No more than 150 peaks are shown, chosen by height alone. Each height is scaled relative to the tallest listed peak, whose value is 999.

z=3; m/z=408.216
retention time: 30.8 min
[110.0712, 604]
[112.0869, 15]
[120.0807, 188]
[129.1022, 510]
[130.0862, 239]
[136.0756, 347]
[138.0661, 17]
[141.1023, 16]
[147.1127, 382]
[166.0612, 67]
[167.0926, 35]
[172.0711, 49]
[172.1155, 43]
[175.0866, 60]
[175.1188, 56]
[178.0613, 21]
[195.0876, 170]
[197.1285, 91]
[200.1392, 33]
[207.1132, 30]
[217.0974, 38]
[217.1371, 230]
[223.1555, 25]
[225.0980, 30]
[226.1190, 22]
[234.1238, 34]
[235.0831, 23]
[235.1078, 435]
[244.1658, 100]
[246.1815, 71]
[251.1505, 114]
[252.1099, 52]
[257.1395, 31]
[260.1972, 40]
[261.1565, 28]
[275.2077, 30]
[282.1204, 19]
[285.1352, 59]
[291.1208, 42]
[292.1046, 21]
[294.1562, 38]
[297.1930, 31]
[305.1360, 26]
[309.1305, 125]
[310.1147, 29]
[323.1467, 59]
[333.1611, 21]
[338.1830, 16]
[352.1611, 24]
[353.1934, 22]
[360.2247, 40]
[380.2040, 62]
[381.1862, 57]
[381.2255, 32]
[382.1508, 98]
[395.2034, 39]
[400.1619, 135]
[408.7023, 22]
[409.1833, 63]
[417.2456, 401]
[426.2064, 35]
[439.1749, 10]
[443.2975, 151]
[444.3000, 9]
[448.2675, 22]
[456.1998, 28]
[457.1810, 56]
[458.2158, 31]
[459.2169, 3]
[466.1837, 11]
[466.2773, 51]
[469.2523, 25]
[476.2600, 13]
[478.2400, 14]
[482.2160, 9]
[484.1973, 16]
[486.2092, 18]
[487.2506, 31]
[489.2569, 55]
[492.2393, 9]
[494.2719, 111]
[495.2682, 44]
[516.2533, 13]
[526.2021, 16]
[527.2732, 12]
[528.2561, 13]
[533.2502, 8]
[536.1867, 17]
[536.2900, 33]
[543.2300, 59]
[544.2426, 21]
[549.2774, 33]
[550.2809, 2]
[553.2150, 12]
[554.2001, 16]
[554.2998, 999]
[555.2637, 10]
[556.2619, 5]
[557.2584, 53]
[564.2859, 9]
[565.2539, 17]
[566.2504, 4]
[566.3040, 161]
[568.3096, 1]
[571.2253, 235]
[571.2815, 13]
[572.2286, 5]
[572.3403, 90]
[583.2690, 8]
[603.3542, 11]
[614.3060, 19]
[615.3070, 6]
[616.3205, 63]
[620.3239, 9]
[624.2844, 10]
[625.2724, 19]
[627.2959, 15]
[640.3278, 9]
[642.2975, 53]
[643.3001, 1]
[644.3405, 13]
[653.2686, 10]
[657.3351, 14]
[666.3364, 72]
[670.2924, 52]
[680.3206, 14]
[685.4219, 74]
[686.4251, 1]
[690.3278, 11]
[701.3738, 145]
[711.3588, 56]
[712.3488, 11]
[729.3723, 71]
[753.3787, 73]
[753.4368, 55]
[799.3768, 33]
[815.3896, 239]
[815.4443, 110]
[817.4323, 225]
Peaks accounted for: 147.1127 y1+ | 244.1658 y2+ | 381.2255 y3+ | 495.2682 y4+ | 566.3040 y5+ | 729.3723 y6+ | 251.1505 b2+ | 338.1830 b3+ | 395.2034 b4+ | 494.2719 b5+ | 657.3351 b6+ | 129.1022 y1-H2O+ | 130.0862 y1-NH3+ | 478.2400 y4-NH3+ | 549.2774 y5-NH3+ | 712.3488 y6-NH3+ | 476.2600 b5-H2O+ | 223.1555 a2+ | 466.2773 a5+ | 282.1204 HSG internal | 323.1467 ANH internal | 381.1862 HSGV internal | 486.2092 YANH internal | 110.0712 Imm-H | 136.0756 Imm-Y | 550.2809 y5-NH3+ isotope
Proposed peptide: IHSGVYANHPK
ID confidence: confident, 99%
Share of listed intensity explained: 31%
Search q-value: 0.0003
Stretches of unproven order: I1-H2

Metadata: Digestion: trypsin. The instrument used was Orbitrap Exploris 480.